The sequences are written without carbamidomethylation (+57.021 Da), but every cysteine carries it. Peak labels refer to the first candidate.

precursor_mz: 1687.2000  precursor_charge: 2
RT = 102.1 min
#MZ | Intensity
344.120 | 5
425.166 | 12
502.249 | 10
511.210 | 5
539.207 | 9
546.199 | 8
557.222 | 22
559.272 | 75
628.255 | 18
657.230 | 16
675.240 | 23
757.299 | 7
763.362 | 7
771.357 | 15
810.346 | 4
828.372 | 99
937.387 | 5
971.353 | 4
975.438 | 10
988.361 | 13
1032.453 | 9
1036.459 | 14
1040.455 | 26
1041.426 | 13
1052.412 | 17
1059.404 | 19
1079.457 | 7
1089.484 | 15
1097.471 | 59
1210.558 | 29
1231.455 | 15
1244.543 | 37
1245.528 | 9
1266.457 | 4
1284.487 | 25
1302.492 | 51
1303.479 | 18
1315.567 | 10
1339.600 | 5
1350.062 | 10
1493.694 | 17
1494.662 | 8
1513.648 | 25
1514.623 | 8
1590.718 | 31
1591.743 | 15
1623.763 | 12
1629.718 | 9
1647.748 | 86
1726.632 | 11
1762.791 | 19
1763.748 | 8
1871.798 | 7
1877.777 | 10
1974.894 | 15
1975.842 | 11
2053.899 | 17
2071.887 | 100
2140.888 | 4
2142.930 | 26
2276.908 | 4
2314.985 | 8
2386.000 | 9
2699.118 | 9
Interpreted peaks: 502.249 is y4, 559.272 is y5, 771.357 is y7, 828.372 is y8, 1040.455 is y10, 1097.471 is y11, 1210.558 is y12, 1339.600 is y13, 1493.694 is y15, 1590.718 is y16, 1647.748 is y17, 1762.791 is y18, 1877.777 is y19, 2071.887 is y21, 1036.459 is y21++, 2142.930 is y22, 2314.985 is y24, 2386.000 is y25, 2699.118 is y28, 1350.062 is y28++, 344.120 is b5, 546.199 is b7, 675.240 is b8, 988.361 is b11, 1059.404 is b12, 1231.455 is b14, 1302.492 is b15, 1726.632 is b19, 2276.908 is b25, 1079.457 is y11-H2O, 1629.718 is y17-H2O, 2053.899 is y21-H2O, 657.230 is b8-H2O, 1284.487 is b15-H2O, 425.166 is internal PPDD, 539.207 is internal PDGPDG, 557.222 is internal PSEAGD
Rank 1: GGGGDMAEPSEAGDAPPDDGPPGELGPDGPDGPEEK
Conf.: 0.99
Next best: n/a
Modifications: none | Mass error: +0.2 ppm | Share of listed intensity explained: 75% | From protein: U1 small nuclear ribonucleoprotein 70 kDa (SNRNP70, P08621) | Species: Homo sapiens | Precursor neutral mass: 3372.385 Da | Stretches of unproven order: G1-D5, M6-A7, P9-E11, G13-D14, P22-G23, P27-D28, P30-D31, P33-K36

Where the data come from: The origin of the sample is Homo sapiens. The sample: strain: OVISE; material: cultured cells; genotype: ARID1A mutant with tet-inducible wild-type ARID1A; treatment: vehicle (DMSO); time: 96 h; medium: RPMI 1640 with 10% fetal calf serum. Cleaved with trypsin. The peptide ions were fragmented by HCD.